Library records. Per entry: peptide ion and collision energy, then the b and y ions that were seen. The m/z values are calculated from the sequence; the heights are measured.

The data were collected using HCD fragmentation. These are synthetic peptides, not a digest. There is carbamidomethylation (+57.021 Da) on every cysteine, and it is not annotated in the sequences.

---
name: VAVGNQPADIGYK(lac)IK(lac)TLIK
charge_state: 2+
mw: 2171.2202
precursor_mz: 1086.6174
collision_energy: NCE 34
mass_to_charge: [147.113, 171.113, 260.197, 270.181, 327.203, 441.246, 474.329, 569.304, 674.445, 787.529, 987.645, 1207.730, 1320.814, 1435.841, 1603.931]
height: [42, 57, 26, 29, 19, 17, 29, 25, 52, 51, 25, 85, 32, 20, 100]
ion: ["y1", "b2", "y2", "b3", "b4", "b5", "y4", "b6", "y5", "y6", "y7", "y9", "y10", "y11", "y13"]

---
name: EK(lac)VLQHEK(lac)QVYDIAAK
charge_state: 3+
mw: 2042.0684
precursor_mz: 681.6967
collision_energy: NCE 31
mass_to_charge: [147.113, 218.150, 259.153, 289.187, 330.166, 390.219, 402.271, 429.234, 517.298, 542.318, 554.306, 568.801, 618.827, 632.830, 680.361, 687.357, 751.386, 779.430, 807.436, 807.928, 857.462, 907.488, 1107.604, 1136.595, 1236.647, 1373.706]
height: [92, 43, 1, 35, 42, 53, 59, 30, 22, 3, 6, 4, 7, 2, 59, 37, 3, 22, 21, 38, 100, 45, 19, 35, 16, 12]
ion: ["y1", "y2", "y5(2+)", "y3", "b2", "y7(2+)", "y4", "b3", "y5", "b4", "y9(2+)", "b8(2+)", "y10(2+)", "b9(2+)", "y6", "y11(2+)", "y12(2+)", "y7", "b6", "y13(2+)", "y14(2+)", "y8", "y9", "b8", "y10", "y11"]

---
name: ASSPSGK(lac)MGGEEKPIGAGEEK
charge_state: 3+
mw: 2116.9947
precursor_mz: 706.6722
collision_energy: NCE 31
mass_to_charge: [147.113, 159.076, 203.103, 246.108, 276.155, 343.161, 400.711, 405.198, 430.193, 462.219, 464.759, 487.215, 529.280, 531.232, 533.257, 590.278, 593.801, 622.312, 650.823, 703.362, 716.343, 800.415, 816.401, 818.371, 844.912, 888.428, 928.510, 936.954, 980.470, 986.452, 1057.552, 1186.595, 1190.499, 1243.616, 1300.638, 1318.594, 1431.678, 1688.816]
height: [19, 24, 1, 3, 21, 4, 17, 3, 1, 13, 7, 1, 7, 1, 9, 25, 1, 9, 25, 7, 32, 100, 26, 1, 50, 60, 7, 66, 22, 1, 5, 3, 1, 1, 12, 2, 6, 1]
ion: ["y1", "b2", "y3(2+)", "b3", "y2", "b4", "y8(2+)", "y3", "b5", "y4", "y9(2+)", "b6", "y10(2+)", "b11(2+)", "y5", "y6", "y11(2+)", "y12(2+)", "y13(2+)", "y7", "y14(2+)", "y8", "y15(2+)", "b8", "y16(2+)", "y17(2+)", "y9", "y18(2+)", "y19(2+)", "b20(2+)", "y10", "y11", "b12", "y12", "y13", "b13", "y14", "y16"]

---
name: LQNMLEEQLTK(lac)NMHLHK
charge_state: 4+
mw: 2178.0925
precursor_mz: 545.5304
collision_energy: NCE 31
mass_to_charge: [147.113, 242.150, 284.172, 356.193, 360.859, 390.203, 397.256, 398.553, 441.240, 484.254, 487.233, 490.261, 527.268, 534.315, 540.785, 597.327, 600.317, 661.356, 665.355, 725.877, 729.360, 779.398, 846.941, 858.403, 912.461, 948.471, 979.514, 986.461, 1080.562, 1193.646, 1321.704]
height: [60, 71, 49, 100, 4, 14, 35, 14, 4, 2, 75, 31, 29, 42, 81, 95, 32, 13, 23, 8, 22, 48, 3, 6, 2, 1, 18, 5, 24, 6, 1]
ion: ["y1", "b2", "y2", "b3", "y8(3+)", "y6(2+)", "y3", "y9(3+)", "y10(3+)", "y11(3+)", "b4", "y7(2+)", "y12(3+)", "y4", "y8(2+)", "y9(2+)", "b5", "y10(2+)", "y5", "y11(2+)", "b6", "y6", "y13(2+)", "b7", "y14(2+)", "b15(2+)", "y7", "b8", "y8", "y9", "y10"]